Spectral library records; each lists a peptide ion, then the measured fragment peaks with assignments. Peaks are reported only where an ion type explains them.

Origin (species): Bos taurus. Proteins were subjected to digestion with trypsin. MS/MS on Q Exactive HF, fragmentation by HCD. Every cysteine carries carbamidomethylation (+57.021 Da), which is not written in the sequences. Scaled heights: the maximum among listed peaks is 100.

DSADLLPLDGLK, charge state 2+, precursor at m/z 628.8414
(642.383,100) y6 / (755.472,41) y7 / (389.130,25) b4
(256.091,24) b3-H2O / (983.585,22) y9 / (147.113,20) y1
(502.214,18) b5 / (868.545,17) y8 / (185.055,16) b2-H2O
(203.066,15) b2
How sure: 99%

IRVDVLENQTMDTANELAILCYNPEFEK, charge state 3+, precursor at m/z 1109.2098
(1199.542,100) y9 / (1086.455,89) y8 / (649.319,69) y5
(1312.621,55) y10 / (1383.663,50) y11 / (915.438,44) b16^2
(926.428,40) y7 / (763.364,38) y6 / (998.994,24) b18-NH3^2
(1007.497,24) b18^2 / (906.929,20) b16-NH3^2 / (825.488,16) b7
(423.226,16) y3 / (1496.746,15) y12 / (1414.693,14) b12
(583.361,14) b5 / (1067.595,13) b9 / (1299.678,13) b11
(1497.726,13) b13-H2O / (998.505,12) b18-H2O^2 / (696.447,11) b6
(1586.757,11) b14 / (906.438,11) b16-H2O^2 / (963.477,11) b17-NH3^2
(971.981,10) b17^2 / (357.176,10) int LEN / (244.092,9) int EN
How sure: 99%

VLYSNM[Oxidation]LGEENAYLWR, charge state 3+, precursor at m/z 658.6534
(637.345,100) y4 / (474.282,83) y3 / (185.164,76) a2
(361.197,53) y2 / (822.422,52) y6 / (708.389,44) y5
(213.160,39) b2 / (1137.524,38) y9 / (175.118,33) y1
(951.471,32) y7 / (532.255,23) y8-NH3^2 / (724.334,20) b6
(934.437,18) y7-NH3 / (187.071,15) int GE / (1250.625,14) y10
(159.092,14) Imm-W / (1080.508,14) y8 / (1120.499,14) y9-NH3
(820.400,13) b7-NH3 / (1063.484,12) y8-NH3 / (534.268,11) int AYLW
(262.086,11) int NM[Oxidation] / (244.093,10) int EN
How sure: 99%